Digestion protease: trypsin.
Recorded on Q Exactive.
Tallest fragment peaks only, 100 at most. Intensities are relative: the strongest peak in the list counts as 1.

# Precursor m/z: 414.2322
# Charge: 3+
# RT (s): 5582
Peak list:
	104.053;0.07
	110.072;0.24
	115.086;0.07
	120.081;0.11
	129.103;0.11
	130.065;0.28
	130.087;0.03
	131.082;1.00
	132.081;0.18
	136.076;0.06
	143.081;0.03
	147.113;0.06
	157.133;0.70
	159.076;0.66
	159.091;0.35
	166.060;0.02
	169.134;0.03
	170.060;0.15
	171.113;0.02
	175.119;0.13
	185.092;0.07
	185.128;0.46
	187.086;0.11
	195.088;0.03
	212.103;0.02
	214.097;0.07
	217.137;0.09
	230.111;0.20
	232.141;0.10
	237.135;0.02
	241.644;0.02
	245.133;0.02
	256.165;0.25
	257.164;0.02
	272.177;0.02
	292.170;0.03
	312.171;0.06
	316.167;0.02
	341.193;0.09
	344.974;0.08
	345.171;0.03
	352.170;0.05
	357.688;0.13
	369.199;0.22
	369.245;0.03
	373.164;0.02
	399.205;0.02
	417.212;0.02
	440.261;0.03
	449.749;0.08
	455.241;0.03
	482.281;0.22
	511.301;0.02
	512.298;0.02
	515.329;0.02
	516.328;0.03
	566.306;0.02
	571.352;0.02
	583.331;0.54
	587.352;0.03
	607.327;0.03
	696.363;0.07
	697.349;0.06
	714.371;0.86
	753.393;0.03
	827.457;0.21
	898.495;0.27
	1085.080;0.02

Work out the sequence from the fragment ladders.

The precursor has m/z 414.2322 and charge 3+, which gives a neutral mass of 1239.675 Da.

y series (read from the C-terminus; start 19.018, water plus a proton):
y1 175.119: +156.101 = R
y2 232.141: +57.022 = G
y3 369.199: +137.058 = H
y4 482.281: +113.082 = L/I
y5 583.331: +101.050 = T
y6 714.371: +131.040 = M
y7 827.457: +113.086 = L/I
y8 898.495: +71.038 = A
Delta (MH+ - last y): 342.19 = possibly R + W

From a start of one proton (1.007), the b ions read from the N-terminal end:
b2 159.076: +158.069 = possibly A + S, or G + T
b3 230.111: +71.035 = A

Between the cleavages of b 230.111 and y 898.495, by the precursor mass: 113.08 = L/I

Result: {158.069}ALALMTLHGR, incomplete where a mass is shown. Each L may be isoleucine.

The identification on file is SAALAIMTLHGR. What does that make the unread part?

The gap of 158.069 is SA, calculated 158.069.
Total: 1239.676 Da calculated, 1239.675 Da from the precursor.

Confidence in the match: confident, 99%
Assignments:
104.053 → Imm-M
110.072 → Imm-H
115.086 → int(AA-CO)
131.082 → a(2)
143.081 → int(AA)
157.133 → int(AL-CO)
159.076 → b(2)
175.119 → y(1)
185.128 → int(AL)
195.088 → int(HG)
212.103 → b(3)-H2O
217.137 → int(IM-CO)
230.111 → b(3)
232.141 → y(2)
241.644 → y(4)^2
245.133 → int(IM)
256.165 → int(AAL)
292.170 → y(5)^2
316.167 → int(AIM)
352.170 → y(3)-NH3
357.688 → y(6)^2
369.199 → y(3)
449.749 → y(8)^2
482.281 → y(4)
566.306 → y(5)-NH3
583.331 → y(5)
696.363 → y(6)-H2O
697.349 → y(6)-NH3
714.371 → y(6)
827.457 → y(7)
898.495 → y(8)